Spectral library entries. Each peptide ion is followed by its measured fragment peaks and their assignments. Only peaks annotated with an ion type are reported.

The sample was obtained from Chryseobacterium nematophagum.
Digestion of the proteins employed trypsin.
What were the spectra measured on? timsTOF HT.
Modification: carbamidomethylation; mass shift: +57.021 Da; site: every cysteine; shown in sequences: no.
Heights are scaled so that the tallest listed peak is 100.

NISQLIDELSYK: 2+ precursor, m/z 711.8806
228.135 4 b2
315.166 5 b3
397.209 13 y3
425.214 4 b4-H2O
442.263 6 int ISQL
443.224 6 b4
510.289 8 y4
539.283 6 b5-NH3
545.793 5 y9-H2O^2+
556.307 17 b5
639.335 9 y5
754.361 49 y6
867.448 58 y7
980.529 45 y8
1090.584 5 y9-H2O
1108.588 27 y9
1195.620 100 y10
1290.694 7 y11-H2O
Estimated confidence: 99%

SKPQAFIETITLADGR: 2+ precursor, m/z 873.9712
512.283 2 b5
632.337 1 y6
659.354 2 b6
766.411 11 y14^2+
772.441 1 b7
846.466 1 y8
865.460 4 precursor-NH3^2+
975.512 2 y9
1088.589 2 y10
1235.664 1 y11
1306.708 1 y12
1416.734 2 y13-H2O
1434.748 2 y13
1514.781 2 y14-NH3
1531.821 1 y14
1746.945 100 precursor
Estimated confidence: 99%

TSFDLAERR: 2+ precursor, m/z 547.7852
322.701 3 y5^2+
331.219 3 y2
350.136 2 int SFD
443.238 4 y3-NH3
453.748 3 y7^2+
497.266 3 y8^2+
514.275 8 y4-NH3
539.265 2 precursor-NH3^2+
617.294 1 b6-H2O
627.360 4 y5-NH3
644.380 6 y5
742.391 4 y6-NH3
759.411 3 y6
889.452 3 y7-NH3
906.481 3 y7
920.446 3 b8
976.491 2 y8-NH3
993.506 1 y8
1094.563 100 precursor
Estimated confidence: 99%

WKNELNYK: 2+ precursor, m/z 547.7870
298.155 13 b2-NH3
310.175 38 y2
424.218 38 y3
538.771 15 precursor-H2O^2+
558.271 23 b4
666.343 11 y5
763.362 18 y6-NH3
768.366 24 b6-NH3
780.382 100 y6
908.490 29 y7
1094.557 71 precursor
Estimated confidence: 99%